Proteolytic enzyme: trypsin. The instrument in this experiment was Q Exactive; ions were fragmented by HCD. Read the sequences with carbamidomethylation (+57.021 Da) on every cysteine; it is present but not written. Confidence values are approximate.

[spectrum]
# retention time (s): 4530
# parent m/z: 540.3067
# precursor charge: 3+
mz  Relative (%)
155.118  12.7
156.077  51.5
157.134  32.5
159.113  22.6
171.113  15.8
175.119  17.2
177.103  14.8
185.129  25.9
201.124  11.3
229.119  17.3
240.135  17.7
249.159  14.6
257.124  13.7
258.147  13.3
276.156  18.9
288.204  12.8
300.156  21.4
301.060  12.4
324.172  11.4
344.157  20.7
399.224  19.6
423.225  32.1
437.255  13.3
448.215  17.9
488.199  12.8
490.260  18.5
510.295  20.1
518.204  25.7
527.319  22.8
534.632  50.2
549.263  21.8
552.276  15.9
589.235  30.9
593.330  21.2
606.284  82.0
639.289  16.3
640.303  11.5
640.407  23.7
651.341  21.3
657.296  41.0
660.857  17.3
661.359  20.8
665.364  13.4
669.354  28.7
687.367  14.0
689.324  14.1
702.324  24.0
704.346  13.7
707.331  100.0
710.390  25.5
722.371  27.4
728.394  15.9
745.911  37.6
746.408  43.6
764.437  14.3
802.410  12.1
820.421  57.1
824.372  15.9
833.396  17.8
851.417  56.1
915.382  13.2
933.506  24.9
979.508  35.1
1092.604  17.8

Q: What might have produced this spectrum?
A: KAVEVLKEEGIFEK
Estimated confidence: firm, 99%

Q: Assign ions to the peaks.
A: 276.16: y2 +EK; 423.23: y3 +F; 593.33: y5 +GI; 722.37: y6 +E; 851.42: y7 +E; 979.51: y8 +K; 490.26: y8++; 1092.60: y9 +L; 660.86: y11++ +EV; 710.39: y12++ +V; 745.91: y13++ +A; 527.32: b5; 640.41: b6 +L; 258.15: y2-H2O; 833.40: y7-H2O; 510.30: b5-NH3; 728.39: b13-NH3++; 534.63: p-NH3+++; 300.16: internal AVE; 399.22: internal AVEV; 661.36: y11++ 13C; 746.41: y13++ 13C
Probably co-isolated: LASAGSTVIITGTSGER/3 at m/z 540.62, with 175.12: y1; 185.13: b2; 448.22: y4; 549.26: y5; 606.28: y6; 687.37: b8; 707.33: y7; 820.42: y8; 933.51: y9